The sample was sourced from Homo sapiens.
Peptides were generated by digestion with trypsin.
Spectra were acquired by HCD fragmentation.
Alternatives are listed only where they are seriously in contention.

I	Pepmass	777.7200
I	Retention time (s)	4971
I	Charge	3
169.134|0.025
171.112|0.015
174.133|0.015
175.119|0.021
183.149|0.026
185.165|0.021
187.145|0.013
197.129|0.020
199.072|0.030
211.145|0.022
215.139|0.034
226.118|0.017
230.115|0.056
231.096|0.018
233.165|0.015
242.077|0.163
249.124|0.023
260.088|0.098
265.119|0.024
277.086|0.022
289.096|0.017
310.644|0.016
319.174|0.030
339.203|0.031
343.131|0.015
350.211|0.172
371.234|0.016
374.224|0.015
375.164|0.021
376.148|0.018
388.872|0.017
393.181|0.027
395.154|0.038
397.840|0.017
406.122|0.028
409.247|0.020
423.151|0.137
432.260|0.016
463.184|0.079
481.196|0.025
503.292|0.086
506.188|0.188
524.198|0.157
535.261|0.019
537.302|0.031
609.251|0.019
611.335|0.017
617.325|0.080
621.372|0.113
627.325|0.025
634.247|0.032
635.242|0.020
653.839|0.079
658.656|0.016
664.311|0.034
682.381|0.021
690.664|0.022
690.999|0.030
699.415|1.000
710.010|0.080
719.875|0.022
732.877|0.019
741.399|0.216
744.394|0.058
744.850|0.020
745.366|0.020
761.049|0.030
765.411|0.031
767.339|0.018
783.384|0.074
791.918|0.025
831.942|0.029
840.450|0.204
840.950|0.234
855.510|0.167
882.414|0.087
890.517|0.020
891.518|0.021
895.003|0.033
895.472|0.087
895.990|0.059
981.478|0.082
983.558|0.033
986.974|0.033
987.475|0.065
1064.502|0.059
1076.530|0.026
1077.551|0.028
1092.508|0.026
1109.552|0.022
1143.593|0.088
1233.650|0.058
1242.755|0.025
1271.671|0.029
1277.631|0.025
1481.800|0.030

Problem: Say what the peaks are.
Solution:
- 175.119: y1 +R
- 319.174: y3 +SG
- 432.260: y4 +L
- 503.292: y5 +A
- 699.415: y7 +PV
- 350.211: y7++
- 855.510: y9 +GV
- 983.558: y10 +Q
- 1143.593: y11 +C[Carbamidomethyl]
- 1481.800: y14 +PIQ
- 741.399: y14++
- 791.918: y15++ +T
- 840.450: y16++ +P
- 260.088: b2 +[Carbamyl]-SE
- 423.151: b3 +Y
- 524.198: b4 +T
- 627.325: y12-H2O++
- 831.942: y16-NH3++
- 895.472: y17-H2O++
- 242.077: b2-H2O
- 506.188: b4-H2O
- 634.247: b5-H2O
- 395.154: a3
- 169.134: VP-CO internal
- 171.112: VA internal
- 183.149: PI-CO internal
- 197.129: VP internal
- 211.145: PI internal
- 226.118: QP internal
- 230.115: TQ internal
- 265.119: YT internal
- 289.096: QC[Carbamidomethyl] internal
- 339.203: PIQ internal
- 409.247: PTPI internal
- 537.302: PTPIQ internal
- 840.950: y16++ isotope

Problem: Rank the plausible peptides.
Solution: [Carbamyl]-SEYTQPTPIQC[Carbamidomethyl]QGVPVALSGR
Posterior probability: 0.99

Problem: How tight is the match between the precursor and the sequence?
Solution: The calculated m/z comes out at 777.7181, for an error of +2.4 ppm.

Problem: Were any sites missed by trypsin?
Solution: No missed cleavages.

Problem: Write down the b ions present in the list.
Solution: b2, b3 and b4.

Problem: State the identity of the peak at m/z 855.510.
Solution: m/z: 855.510 | Ion: y9 | Description: the last 9 residues (GVPVALSGR), charge 1+